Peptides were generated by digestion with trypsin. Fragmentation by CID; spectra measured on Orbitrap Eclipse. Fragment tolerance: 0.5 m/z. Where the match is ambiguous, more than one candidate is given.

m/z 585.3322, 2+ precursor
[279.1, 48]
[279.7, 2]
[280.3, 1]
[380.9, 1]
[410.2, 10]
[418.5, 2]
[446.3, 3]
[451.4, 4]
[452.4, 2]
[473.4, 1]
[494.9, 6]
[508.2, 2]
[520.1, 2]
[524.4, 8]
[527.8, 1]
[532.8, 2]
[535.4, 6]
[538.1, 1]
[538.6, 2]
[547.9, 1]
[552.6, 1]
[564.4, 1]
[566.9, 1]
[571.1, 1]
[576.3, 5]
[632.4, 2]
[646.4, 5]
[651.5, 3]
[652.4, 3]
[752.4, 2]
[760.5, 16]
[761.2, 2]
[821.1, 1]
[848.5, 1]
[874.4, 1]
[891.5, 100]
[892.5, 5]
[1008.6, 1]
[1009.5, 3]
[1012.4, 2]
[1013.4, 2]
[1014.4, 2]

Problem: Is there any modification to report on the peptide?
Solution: Yes, modified as follows: a TMTpro tag on the N-terminus.

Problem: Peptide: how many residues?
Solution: Residue count: 7.

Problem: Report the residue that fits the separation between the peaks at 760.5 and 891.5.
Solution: A gap of 131.0 fits methionine (M), residue mass 131.0.

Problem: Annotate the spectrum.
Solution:
mz,ion
279.1,y2
410.2,y3
651.5,y5
632.4,b3
760.5,b4
891.5,b5
576.3,prec-H2O²⁺
892.5,b5 isotope

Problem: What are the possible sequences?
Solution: [TMTpro]-LTLQMPY
Confidence in the match: 99%

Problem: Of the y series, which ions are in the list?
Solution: y2, y3 and y5.

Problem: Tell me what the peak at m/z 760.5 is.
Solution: m/z 760.5 is due to b4, that is, the first 4 residues (LTLQ), charge 1+.

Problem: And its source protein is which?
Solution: Cytosolic 10-formyltetrahydrofolate dehydrogenase (Aldh1l1, Q8R0Y6), residues 416 to 422.

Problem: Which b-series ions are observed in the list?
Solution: b3, b4 and b5.